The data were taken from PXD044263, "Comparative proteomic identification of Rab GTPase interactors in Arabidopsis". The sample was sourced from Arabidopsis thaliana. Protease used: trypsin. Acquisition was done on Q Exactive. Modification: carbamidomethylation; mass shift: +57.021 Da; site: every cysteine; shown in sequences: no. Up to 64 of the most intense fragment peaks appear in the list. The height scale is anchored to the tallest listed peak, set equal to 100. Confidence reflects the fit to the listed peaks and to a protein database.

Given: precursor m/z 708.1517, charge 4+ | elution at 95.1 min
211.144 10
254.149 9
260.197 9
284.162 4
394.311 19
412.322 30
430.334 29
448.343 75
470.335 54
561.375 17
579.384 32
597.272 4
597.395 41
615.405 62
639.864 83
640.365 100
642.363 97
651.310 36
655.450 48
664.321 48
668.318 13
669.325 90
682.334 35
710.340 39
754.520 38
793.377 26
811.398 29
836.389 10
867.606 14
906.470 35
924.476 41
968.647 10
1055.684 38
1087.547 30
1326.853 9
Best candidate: TEQTHLTLYMTAIASLSTLVGKPIIK
Confidence in the match: 99%
Close rivals: none in contention
Modified residues: none
Precursor mass error: +2.0 ppm
Bond coverage: 13 of 25
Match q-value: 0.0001
Order not fixed by the main ion series: T1-H5, M10-I13, A14-L16, G21-K22, P23-I24, I25-K26
Fragment matches:
211.144 10 ?
254.149 9 ?
260.197 9 y2
284.162 4 ?
394.311 19 ?
412.322 30 ?
430.334 29 ?
448.343 75 ?
470.335 54 y4
561.375 17 ?
579.384 32 ?
597.272 4 b5
597.395 41 ?
615.405 62 ?
639.864 83 ?
640.365 100 ?
642.363 97 ?
651.310 36 b11-H2O++
655.450 48 y6
664.321 48 ?
668.318 13 ?
669.325 90 ?
682.334 35 ?
710.340 39 b6
754.520 38 y7
793.377 26 b7-H2O
811.398 29 b7
836.389 10 ?
867.606 14 y8
906.470 35 b8-H2O
924.476 41 b8
968.647 10 y9
1055.684 38 y10
1087.547 30 b9
1326.853 9 y13